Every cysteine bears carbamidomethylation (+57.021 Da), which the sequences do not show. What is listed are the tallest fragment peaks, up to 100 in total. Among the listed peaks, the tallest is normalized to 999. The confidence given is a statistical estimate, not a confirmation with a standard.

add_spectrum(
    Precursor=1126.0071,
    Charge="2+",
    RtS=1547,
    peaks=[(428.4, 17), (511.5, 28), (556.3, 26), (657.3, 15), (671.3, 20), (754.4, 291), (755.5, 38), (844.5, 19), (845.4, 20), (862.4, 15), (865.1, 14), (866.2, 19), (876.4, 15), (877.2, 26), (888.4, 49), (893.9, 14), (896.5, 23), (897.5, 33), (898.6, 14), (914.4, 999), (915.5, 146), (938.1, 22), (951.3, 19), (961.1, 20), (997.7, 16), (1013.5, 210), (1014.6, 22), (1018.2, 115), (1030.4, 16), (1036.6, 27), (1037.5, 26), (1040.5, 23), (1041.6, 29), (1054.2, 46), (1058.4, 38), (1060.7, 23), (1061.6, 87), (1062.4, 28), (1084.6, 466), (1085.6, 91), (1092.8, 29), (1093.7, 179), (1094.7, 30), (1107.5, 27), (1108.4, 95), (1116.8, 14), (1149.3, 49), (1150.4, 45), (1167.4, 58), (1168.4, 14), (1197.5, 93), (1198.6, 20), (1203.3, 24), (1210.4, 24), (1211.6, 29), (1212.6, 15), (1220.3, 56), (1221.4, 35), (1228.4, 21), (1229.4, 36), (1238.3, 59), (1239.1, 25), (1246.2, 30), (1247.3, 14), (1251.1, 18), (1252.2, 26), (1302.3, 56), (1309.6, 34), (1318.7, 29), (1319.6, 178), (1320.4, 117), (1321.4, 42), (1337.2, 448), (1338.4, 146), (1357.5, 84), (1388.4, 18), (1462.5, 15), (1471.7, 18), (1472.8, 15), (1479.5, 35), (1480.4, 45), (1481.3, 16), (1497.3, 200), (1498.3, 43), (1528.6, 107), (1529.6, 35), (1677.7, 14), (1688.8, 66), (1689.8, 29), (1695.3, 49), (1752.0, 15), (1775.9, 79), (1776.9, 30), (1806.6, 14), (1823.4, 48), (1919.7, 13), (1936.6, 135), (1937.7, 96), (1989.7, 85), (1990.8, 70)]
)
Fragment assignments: 556.3: y6; 657.3: y7; 754.4: y8; 914.4: y9; 1013.5: y10; 1084.6: y11; 1197.5: y12; 1357.5: y13; 1528.6: y15; 1688.8: y16; 888.4: y17 2+; 938.1: y18 2+; 1018.2: y19 2+; 1054.2: b9; 1167.4: b10; 1238.3: b11; 1337.2: b12; 1497.3: b13; 1823.4: b17; 1936.6: b18; 896.5: y9-H2O; 897.5: y9-NH3; 877.2: b8-NH3; 1149.3: b10-H2O; 1220.3: b11-H2O; 1479.5: b13-H2O; 1480.4: b13-NH3; 1989.7: b19-H2O; 1210.4: a11; 755.5: y8 isotope; 898.6: y9-NH3 isotope; 915.5: y9 isotope; 1014.6: y10 isotope; 1085.6: y11 isotope; 1168.4: b10 isotope; 1198.6: y12 isotope; 1338.4: b12 isotope; 1481.3: b13-NH3 isotope; 1498.3: b13 isotope; 1529.6: y15 isotope; 1689.8: y16 isotope; 1937.7: b18 isotope
Suggested sequence: SECVSCGNCIAVCPTGALAPK
Confidence in the match: 99%
Calculated mass: 2249.9901 Da | Precursor error: +4.2 ppm | Explained intensity: 69% | Taxon: Acetobacterium wieringae | Neutral mass: 2250.000 Da | Order not fixed by the main ion series: S1-E2, G7-N8, G16-A17, A19-K21

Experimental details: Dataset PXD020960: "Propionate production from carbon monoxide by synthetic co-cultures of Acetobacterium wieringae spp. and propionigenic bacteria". The study covers Acetobacterium wieringae and Anaerotignum neopropionicum DSM 3847. The sample: strain: Acetobacterium wieringae strain JM + Anaerotignum neopropionicum DSM 3847; material: cell pellet; treatment: carbon monoxide with 20 mM acetate; medium: basal medium with 1 mM formate, 0.1 g/L yeast extract, 20 mM acetate, CO/N2/CO2 (50:30:20) headspace; time: day 4; extract: SDS lysate, in-gel trypsin digest; fraction: gel slice 1. The protease used was trypsin. The peptide ions were fragmented by CID; the mass spectrometer was LTQ Orbitrap. The fragment scans are low resolution (about ±0.5 m/z).